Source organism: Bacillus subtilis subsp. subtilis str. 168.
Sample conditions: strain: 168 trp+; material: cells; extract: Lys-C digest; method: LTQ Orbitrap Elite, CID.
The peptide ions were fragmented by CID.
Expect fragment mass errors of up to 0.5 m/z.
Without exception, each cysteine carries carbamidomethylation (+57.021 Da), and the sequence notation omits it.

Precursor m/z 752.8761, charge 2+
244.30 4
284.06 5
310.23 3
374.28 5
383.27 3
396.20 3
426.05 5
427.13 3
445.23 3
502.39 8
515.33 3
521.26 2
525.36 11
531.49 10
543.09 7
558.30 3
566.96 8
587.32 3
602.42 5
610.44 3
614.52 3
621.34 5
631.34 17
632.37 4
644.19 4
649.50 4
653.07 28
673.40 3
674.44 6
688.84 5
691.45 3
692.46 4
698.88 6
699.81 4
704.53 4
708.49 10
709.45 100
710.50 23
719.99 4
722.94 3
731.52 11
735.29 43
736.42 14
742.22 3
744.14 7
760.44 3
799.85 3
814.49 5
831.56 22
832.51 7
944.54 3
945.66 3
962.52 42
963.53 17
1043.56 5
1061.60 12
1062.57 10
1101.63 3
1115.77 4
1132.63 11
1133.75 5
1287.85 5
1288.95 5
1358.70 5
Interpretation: AETAAVMAEEQRAK
Probability correct: 0.99
Mods: none; Precursor mass error: +1.7 ppm; Explained intensity: 43%; Bond coverage: 11 of 13; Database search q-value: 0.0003; Source protein: Phage shock protein A homolog (ydjF, P54617); Residues: 45-58; Taxon: Bacillus subtilis
Marked peaks: 374.28: y3; 502.39: y4; 515.33: a6; 525.36: b6-H2O; 531.49: y9²⁺; 566.96: y10²⁺; 602.42: y11²⁺; 631.34: y5; 632.37: y5+i; 653.07: y12²⁺; 674.44: b7; 708.49: y13-H2O²⁺; 760.44: y6; 814.49: y7-NH3; 831.56: y7; 832.51: y7+i; 944.54: y8-H2O; 962.52: y8; 963.53: y8+i; 1043.56: y9-H2O; 1061.60: y9; 1132.63: y10; 1133.75: y10+i; 1358.70: b13